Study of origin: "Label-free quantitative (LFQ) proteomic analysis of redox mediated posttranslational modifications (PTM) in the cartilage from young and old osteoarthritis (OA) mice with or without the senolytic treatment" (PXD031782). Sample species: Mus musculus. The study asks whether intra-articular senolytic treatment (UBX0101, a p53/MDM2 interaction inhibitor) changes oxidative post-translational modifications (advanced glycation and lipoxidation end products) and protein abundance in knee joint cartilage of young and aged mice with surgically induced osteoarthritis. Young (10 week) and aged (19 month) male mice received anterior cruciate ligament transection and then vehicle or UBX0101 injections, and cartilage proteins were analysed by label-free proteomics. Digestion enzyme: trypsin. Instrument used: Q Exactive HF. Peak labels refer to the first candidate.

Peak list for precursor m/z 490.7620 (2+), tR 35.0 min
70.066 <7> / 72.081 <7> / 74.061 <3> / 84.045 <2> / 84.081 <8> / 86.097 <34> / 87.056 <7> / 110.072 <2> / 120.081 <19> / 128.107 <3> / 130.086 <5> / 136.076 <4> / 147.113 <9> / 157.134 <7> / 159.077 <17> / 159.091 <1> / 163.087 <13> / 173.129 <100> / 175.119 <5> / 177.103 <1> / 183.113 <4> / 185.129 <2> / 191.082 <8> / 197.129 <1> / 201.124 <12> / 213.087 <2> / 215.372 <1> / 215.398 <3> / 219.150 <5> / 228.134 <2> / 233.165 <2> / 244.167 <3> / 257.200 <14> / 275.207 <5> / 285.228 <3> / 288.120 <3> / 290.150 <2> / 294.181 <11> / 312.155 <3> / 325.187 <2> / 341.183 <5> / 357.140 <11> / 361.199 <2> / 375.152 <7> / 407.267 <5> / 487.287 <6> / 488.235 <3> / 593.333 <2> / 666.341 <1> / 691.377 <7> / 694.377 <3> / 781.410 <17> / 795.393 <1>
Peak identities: {"70.066": "immonium P", "72.081": "immonium V", "84.081": "immonium K-NH3", "120.081": "immonium F", "130.086": "y1-NH3", "147.113": "y1", "163.087": "a1", "191.082": "b1", "275.207": "y2", "290.150": "b2", "341.183": "internal-PDK", "487.287": "y4", "691.377": "y6"}
Ranking: {"(carb)-FVGFPDKK": "uncertain"}
Observed mass: 979.509 Da